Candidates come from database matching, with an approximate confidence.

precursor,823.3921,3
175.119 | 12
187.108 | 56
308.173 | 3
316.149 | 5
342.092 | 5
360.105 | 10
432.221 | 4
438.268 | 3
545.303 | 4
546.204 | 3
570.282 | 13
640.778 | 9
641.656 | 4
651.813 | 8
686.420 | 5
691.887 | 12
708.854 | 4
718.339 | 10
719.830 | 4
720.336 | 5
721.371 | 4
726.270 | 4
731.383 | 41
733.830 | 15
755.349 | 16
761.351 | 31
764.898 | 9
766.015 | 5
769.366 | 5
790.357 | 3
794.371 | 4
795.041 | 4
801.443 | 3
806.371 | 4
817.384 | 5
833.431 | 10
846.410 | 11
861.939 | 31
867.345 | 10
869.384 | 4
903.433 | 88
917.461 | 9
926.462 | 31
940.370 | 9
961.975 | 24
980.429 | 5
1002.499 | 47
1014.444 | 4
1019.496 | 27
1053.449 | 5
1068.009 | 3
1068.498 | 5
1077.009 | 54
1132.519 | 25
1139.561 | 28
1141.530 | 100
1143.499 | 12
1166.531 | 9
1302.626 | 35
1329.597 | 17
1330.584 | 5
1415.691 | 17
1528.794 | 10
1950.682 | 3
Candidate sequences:
1. SVEDDAEGHLIYHVGDWLQER [very high]
PTMs: none
Molecular formula: C108H158N30O37
Precursor error: +5.7 ppm
Bonds covered: 18 of 20
From protein: Dual specificity protein kinase CLK2 (CLK2, P49760)
Peak identities: 175.119 -> y1+ | 187.108 -> b2+ | 308.173 -> int GHL | 316.149 -> b3+ | 342.092 -> int EDD-H2O | 360.105 -> int EDD | 432.221 -> y3+ | 545.303 -> y4+ | 546.204 -> b5+ | 570.282 -> y9++ | 651.813 -> y10++ | 718.339 -> y18+++ | 731.383 -> y5+ | 733.830 -> b13++ | 761.351 -> y19+++ | 764.898 -> y12++ | 817.384 -> p-H2O+++ | 833.431 -> y13++ | 846.410 -> y6+ | 861.939 -> y14++ | 869.384 -> b16++ | 903.433 -> y7+ | 917.461 -> y15-H2O++ | 926.462 -> y15++ | 940.370 -> b9+ | 961.975 -> y16++ | 1002.499 -> y8+ | 1019.496 -> y17++ | 1053.449 -> b10+ | 1068.009 -> y18-H2O++ | 1068.498 -> y18-NH3++ | 1077.009 -> y18++ | 1132.519 -> y19-H2O++ | 1139.561 -> y9+ | 1141.530 -> y19++ | 1166.531 -> b11+ | 1302.626 -> y10+ | 1329.597 -> b12+ | 1415.691 -> y11+ | 1528.794 -> y12+

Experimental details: The biological source of the sample is Homo sapiens. Experimental condition: strain: HEK293T; material: cells. The digesting enzyme was trypsin. Fragmentation: HCD.